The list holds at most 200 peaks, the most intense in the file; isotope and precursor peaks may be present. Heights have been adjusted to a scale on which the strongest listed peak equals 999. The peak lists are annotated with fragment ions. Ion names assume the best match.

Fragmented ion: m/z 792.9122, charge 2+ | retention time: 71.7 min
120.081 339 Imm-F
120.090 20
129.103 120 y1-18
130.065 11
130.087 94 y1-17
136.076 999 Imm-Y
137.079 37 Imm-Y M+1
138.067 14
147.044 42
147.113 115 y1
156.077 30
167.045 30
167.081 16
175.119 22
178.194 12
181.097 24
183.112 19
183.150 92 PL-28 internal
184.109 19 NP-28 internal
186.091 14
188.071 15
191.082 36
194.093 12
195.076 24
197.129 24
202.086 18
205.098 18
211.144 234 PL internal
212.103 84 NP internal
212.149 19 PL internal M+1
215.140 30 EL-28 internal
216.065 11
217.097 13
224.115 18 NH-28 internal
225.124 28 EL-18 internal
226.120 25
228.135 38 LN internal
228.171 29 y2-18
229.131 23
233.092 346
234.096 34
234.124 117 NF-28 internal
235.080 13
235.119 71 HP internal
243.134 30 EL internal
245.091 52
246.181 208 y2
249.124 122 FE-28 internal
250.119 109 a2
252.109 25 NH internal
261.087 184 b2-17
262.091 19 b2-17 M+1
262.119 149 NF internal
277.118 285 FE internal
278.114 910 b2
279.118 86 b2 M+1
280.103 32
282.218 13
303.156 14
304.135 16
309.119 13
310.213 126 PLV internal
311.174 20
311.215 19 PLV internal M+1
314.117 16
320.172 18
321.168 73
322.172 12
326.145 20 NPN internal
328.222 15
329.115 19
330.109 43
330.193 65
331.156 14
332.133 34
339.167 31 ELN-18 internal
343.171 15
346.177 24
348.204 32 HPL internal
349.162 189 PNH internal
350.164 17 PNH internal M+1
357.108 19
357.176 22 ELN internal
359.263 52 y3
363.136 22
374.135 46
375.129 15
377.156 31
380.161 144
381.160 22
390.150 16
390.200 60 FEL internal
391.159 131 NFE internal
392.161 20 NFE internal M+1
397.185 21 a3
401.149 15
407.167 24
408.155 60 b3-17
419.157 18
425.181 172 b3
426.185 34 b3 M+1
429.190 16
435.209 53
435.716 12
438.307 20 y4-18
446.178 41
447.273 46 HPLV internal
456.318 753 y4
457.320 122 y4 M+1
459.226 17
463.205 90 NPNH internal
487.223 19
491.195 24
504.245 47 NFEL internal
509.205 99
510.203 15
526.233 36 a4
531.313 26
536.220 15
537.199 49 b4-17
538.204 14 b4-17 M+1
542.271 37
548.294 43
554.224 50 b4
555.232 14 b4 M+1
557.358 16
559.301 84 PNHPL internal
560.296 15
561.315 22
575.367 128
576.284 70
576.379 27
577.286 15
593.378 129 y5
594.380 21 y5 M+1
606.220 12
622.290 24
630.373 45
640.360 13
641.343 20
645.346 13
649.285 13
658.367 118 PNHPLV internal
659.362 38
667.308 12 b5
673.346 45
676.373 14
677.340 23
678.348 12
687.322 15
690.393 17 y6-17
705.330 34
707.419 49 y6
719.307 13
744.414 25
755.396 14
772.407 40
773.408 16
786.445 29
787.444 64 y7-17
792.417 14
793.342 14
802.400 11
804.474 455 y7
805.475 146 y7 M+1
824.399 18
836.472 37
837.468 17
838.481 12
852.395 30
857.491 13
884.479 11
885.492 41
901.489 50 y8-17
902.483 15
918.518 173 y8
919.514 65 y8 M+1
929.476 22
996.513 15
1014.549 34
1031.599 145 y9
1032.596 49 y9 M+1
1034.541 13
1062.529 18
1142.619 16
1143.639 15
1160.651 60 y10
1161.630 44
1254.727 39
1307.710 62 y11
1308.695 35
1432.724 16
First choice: YNFELNPNHPLVK
Probability: 0.99
Elemental formula: C74H109N19O20
Theoretical neutral mass: 1583.8096 Da
Precursor error: +0.1 ppm
Share of listed intensity explained: 71%
Backbone bonds with an ion: 11 of 12
Taxon: Proteus mirabilis
Neutral mass: 1583.810 Da
Residues whose order the peaks leave open: Y1-N2

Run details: The study covers Candida albicans and Proteus mirabilis HI4320. Experimental condition: strain: HI4320; medium: KBM cell culture medium; treatment: none (unconditioned medium); time: 5 h. The digest was prepared with trypsin. MS instrument: Q Exactive HF.